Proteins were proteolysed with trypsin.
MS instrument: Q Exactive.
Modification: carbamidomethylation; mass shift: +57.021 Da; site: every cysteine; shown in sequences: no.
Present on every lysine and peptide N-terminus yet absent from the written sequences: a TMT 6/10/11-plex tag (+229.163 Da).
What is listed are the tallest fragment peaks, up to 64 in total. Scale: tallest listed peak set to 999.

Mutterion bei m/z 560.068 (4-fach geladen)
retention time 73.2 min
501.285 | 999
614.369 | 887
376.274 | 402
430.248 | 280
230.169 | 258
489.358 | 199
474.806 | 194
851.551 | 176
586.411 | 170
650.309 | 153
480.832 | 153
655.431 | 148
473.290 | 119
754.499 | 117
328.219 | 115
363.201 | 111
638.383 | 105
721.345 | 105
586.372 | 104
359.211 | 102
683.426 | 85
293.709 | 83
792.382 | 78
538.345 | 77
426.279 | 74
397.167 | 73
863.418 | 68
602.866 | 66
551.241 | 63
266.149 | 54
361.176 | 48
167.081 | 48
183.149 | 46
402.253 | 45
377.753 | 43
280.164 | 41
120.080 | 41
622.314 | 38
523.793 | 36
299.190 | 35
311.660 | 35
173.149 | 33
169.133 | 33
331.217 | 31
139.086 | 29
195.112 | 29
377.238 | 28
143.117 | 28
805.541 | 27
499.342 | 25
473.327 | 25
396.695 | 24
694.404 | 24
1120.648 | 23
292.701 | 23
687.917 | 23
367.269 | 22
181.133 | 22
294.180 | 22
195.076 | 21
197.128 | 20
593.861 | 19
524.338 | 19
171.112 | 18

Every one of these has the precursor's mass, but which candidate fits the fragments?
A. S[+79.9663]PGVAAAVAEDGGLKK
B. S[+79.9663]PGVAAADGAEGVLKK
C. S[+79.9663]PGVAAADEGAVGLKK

A fits best.

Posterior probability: 99%
Peak assignments:
230.17: cleaved tag
367.27: y2 2+
376.27: y1
397.17: b1
480.83: y5 2+
538.35: y6 2+
551.24: b3
593.86: y7-H2O 2+
602.87: y7 2+
614.37: y15 3+
622.31: a4
638.38: y8 2+
650.31: b4
687.92: y9 2+
694.40: b6-H3PO4
721.35: b5
792.38: b6
863.42: b7